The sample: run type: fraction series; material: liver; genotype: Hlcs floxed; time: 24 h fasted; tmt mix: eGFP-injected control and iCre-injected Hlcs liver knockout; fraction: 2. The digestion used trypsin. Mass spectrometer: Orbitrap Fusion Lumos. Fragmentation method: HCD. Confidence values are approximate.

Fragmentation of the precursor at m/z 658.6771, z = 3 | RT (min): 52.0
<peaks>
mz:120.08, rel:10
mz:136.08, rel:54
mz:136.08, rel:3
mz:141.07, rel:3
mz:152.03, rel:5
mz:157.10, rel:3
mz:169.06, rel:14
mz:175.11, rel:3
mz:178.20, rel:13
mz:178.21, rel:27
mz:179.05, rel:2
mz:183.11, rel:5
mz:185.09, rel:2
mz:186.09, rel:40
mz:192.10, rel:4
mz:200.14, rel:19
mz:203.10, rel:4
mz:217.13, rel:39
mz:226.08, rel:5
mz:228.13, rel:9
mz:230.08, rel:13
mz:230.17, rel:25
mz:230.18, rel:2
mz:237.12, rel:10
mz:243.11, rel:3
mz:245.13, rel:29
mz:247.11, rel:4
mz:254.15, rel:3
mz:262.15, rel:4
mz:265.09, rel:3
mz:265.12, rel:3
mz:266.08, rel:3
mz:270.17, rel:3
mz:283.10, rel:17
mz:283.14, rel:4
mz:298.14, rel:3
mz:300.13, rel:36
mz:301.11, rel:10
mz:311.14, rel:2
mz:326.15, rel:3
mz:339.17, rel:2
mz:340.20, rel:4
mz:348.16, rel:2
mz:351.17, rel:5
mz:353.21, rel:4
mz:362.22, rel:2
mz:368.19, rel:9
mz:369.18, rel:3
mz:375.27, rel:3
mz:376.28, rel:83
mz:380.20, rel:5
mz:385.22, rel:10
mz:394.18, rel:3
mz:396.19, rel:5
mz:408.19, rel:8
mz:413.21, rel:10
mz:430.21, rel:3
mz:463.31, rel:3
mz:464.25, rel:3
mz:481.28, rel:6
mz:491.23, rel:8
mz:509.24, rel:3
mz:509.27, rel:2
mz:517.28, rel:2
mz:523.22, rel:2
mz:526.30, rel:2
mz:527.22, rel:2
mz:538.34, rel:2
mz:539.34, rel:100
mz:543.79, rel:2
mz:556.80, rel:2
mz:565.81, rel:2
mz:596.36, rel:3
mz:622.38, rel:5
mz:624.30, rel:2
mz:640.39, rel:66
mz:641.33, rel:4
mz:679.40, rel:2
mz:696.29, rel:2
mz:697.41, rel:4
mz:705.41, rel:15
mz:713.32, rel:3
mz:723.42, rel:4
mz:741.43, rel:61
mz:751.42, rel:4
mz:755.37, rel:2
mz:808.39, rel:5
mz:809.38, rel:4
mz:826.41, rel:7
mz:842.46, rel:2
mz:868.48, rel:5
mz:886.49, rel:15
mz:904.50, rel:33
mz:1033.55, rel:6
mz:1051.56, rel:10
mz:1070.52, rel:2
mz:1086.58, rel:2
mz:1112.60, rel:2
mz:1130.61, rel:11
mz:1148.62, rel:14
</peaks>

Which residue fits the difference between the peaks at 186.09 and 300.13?
The spacing of 114.04 matches asparagine (N), whose residue mass is 114.04.

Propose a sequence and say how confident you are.
#1 GQNILDGGAPFYTTYK(tmt)	99%

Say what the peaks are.
imm(F) at 120.08 | imm(Y) at 136.08 | b_2-NH3 at 169.06 | internal TT-CO at 175.11 | internal TT-H2O at 185.09 | b_2 at 186.09 | internal NI-CO at 200.14 | internal TT at 203.10 | internal PF-CO at 217.13 | internal NI at 228.13 | internal DGG at 230.08 | cleaved tag at 230.17 | internal YT-CO at 237.12 | internal QN at 243.11 | internal PF at 245.13 | internal YT-H2O at 247.11 | internal YT at 265.12 | y_2++ at 270.17 | b_3-NH3 at 283.10 | internal FY-CO at 283.14 | b_3 at 300.13 | internal DGGA at 301.11 | internal FY at 311.14 | y_4-H2O++ at 362.22 | y_1 at 376.28 | a_4 at 385.22 | b_4-NH3 at 396.19 | internal PFY at 408.19 | b_4 at 413.21 | internal PFYT at 509.24 | b_5-NH3 at 509.27 | y_6-H2O++ at 517.28 | b_5 at 526.30 | y_2 at 539.34 | y_7-H2O++ at 565.81 | y_3-H2O at 622.38 | b_6-NH3 at 624.30 | y_3 at 640.39 | b_6 at 641.33 | y_4-H2O at 723.42 | y_4 at 741.43 | b_8 at 755.37 | b_9-H2O at 808.39 | b_9-NH3 at 809.38 | b_9 at 826.41 | y_5-H2O at 886.49 | y_5 at 904.50 | y_6-H2O at 1033.55 | y_6 at 1051.56 | b_11 at 1070.52 | y_7-H2O at 1130.61 | y_7 at 1148.62

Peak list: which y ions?
y1, y2, y3, y4, y5, y6 and y7.

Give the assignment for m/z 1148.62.
What appears at m/z 1148.62 is y_7, namely the last 7 residues (PFYTTYK), charge 1+.